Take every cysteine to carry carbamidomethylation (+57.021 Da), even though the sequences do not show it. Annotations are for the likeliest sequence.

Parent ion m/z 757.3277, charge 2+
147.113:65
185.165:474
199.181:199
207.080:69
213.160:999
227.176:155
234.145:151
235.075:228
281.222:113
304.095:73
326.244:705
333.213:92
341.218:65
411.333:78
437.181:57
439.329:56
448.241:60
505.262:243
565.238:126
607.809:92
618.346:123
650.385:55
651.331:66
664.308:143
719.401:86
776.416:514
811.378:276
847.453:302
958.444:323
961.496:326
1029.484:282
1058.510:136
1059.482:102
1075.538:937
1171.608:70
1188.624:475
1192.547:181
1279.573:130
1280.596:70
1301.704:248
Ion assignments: {"y4": 565.238, "y5": 664.308, "y6": 811.378, "y7": 958.444, "y8": 1029.484, "y9": 1192.547, "y10": 1279.573, "b2": 235.075, "b3-H2O": 304.095, "a2": 207.080}
Match: M(ox)SSYAFFVQ(deam)TCR
Posterior probability: 0.85
Close rivals: none of these - 0.15
Precursor mass error: +2.1 ppm
Explained intensity: 20%
Backbone bonds with an ion: 7 of 11
Residues the ladder does not order: M1-S2, Q9-R12

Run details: Source organism: Bos taurus. Experimental condition: material: testes parenchyma. Peptides were produced with trypsin as the protease. Tandem mass spectra were obtained on Q Exactive by means of HCD fragmentation.